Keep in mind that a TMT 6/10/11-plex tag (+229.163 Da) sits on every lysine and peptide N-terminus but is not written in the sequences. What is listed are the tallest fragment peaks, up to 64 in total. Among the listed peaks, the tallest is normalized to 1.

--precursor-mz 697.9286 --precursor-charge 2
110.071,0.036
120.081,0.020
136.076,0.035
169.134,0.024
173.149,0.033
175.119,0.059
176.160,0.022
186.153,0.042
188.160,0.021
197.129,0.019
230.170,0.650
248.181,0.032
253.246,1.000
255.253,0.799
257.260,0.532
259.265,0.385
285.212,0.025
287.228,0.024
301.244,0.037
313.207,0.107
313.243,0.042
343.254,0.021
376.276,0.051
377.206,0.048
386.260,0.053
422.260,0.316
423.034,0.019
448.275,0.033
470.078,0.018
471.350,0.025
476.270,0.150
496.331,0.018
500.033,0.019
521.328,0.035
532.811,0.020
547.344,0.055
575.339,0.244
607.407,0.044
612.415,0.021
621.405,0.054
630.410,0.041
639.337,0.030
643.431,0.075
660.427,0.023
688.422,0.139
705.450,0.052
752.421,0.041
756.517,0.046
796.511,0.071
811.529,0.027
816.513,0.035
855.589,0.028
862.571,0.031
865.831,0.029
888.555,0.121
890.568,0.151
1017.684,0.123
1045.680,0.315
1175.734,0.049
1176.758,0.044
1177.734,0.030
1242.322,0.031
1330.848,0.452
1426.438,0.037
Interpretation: M[+15.9949]YVLKPVA
Confidence: 90%
Modified residues: oxidation on M1
Calculated monoisotopic mass: 1393.8409 Da
Precursor mass error: +1.3 ppm
Intensity explained: 25%
Bonds covered: 4 of 7
Neutral mass: 1393.843 Da
Order taken from the database: K5-A8
Assigned peaks: 136.076 imm. Y, 230.170 intact tag, 377.206 b1, 476.270 b2-64, 575.339 b3-64, 639.337 b3, 643.431 y4, 688.422 b4-64, 752.421 b4, 756.517 y5, 855.589 y6, 1045.680 b5-64

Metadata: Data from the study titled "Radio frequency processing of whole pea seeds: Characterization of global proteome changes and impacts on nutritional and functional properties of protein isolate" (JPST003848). Source organism: Lathyrus oleraceus subsp. oleraceus. Recorded for this sample: material: seed protein isolate. Protein digestion was performed with trypsin. These spectra were measured on Q Exactive.